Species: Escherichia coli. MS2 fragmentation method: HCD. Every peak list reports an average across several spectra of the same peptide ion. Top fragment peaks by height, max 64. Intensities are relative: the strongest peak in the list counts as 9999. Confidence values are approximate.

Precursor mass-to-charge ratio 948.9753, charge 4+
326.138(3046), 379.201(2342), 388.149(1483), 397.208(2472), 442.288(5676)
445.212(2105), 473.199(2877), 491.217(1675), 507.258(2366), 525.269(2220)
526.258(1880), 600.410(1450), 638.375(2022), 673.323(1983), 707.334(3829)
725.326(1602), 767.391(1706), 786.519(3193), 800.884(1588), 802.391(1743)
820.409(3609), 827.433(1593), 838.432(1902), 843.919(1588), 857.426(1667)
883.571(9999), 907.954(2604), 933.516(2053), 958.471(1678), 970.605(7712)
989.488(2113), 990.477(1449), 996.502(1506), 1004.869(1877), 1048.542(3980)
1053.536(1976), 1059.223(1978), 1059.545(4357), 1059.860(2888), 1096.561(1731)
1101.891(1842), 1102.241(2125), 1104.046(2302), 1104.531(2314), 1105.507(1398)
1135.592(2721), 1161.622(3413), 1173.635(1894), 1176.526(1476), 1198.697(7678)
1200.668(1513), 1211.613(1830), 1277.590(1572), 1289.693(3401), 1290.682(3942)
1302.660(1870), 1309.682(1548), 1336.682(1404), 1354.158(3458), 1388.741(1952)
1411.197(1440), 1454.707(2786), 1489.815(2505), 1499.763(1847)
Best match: Q[-17.0265]AITQLEALDN[+0.9840]RYPFGPYSQQVQLDLIYAYYK
Match confidence: 0.90
Competing matches: none
Formula: C177H258N40O53
Theoretical neutral mass: 3791.8723 Da
Taxon: Escherichia coli
Identified fragments: 707.33: y(5); 820.41: y(6); 933.52: y(7); 1048.54: y(8); 1161.62: y(9); 1289.69: y(10); 1388.74: y(11); 996.50: y(16)^2+; 397.21: b(4); 525.27: b(5); 638.38: b(6); 767.39: b(7); 838.43: b(8); 1499.76: y(12)-NH3; 857.43: y(14)-H2O^2+; 379.20: b(4)-H2O; 507.26: b(5)-H2O; 1290.68: y(10) isotope